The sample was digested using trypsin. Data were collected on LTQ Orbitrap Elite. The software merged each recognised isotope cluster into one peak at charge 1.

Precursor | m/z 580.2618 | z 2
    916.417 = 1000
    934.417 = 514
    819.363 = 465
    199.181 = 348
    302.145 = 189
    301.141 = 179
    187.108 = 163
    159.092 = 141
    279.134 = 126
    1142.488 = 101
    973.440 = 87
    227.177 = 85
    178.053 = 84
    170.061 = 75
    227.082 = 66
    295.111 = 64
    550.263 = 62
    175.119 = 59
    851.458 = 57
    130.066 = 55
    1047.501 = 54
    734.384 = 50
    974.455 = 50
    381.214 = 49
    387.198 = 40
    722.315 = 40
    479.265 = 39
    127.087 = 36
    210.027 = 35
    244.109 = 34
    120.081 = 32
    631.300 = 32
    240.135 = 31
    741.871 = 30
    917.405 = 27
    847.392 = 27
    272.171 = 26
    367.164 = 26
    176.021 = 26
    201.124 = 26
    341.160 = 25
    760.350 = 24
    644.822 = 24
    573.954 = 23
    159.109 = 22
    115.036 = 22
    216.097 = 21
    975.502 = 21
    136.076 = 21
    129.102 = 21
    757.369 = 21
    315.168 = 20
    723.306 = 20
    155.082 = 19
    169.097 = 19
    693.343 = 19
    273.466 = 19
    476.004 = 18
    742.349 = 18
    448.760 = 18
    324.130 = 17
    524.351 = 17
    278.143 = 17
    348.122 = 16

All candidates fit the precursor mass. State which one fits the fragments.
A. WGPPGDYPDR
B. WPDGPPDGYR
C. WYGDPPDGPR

A, namely WGPPGDYPDR.

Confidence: very high, 99%
Marked peaks: 916.417 y8 | 819.363 y7 | 159.092 immonium W | 973.440 y9 | 550.263 y4 | 175.119 y1 | 387.198 y3 | 722.315 y6 | 244.109 b2 | 367.164 internal-PPGD | 341.160 b3 | 136.076 immonium Y